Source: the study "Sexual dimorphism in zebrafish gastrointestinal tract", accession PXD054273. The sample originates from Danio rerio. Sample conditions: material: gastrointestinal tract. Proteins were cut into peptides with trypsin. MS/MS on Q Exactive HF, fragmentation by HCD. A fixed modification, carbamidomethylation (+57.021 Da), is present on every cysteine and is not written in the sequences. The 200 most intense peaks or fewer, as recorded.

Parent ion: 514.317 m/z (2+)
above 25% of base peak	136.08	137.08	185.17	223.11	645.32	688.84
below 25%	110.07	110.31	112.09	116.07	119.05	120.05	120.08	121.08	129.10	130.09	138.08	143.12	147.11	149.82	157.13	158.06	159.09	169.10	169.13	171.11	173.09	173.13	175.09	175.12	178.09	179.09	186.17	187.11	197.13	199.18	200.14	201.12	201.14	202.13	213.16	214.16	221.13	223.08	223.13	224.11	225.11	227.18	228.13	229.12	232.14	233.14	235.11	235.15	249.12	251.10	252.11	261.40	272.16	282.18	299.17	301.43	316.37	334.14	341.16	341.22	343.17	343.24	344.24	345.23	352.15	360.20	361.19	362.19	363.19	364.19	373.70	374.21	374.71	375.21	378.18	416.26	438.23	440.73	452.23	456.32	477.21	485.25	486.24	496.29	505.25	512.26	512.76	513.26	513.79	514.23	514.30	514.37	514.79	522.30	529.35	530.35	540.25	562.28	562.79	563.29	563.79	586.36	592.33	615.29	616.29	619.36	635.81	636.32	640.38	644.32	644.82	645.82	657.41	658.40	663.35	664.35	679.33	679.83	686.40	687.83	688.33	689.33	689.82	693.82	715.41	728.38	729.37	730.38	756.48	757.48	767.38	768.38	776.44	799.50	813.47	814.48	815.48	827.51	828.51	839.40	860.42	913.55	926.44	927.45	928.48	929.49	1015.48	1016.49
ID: SLAVQLAAVR [99%]
PTMs: none
Share of listed intensity explained: 15%
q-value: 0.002
From protein: ATPase GET3 (get3, Q6IQE5)
Position in protein: 50-59
Taxon: Danio rerio
Measured neutral mass: 1026.619 Da
Peptide ends: one end was not made by the enzyme
Peak assignments: 175.12 is y1 | 345.23 is y3 | 416.26 is y4 | 529.35 is y5 | 657.41 is y6 | 756.48 is y7 | 827.51 is y8 | 201.12 is b2 | 272.16 is b3 | 640.38 is y6-NH3 | 173.13 is a2 | 112.09 is immonium R-NH3 | 202.13 is b2 isotope | 530.35 is y5 isotope | 757.48 is y7 isotope | 828.51 is y8 isotope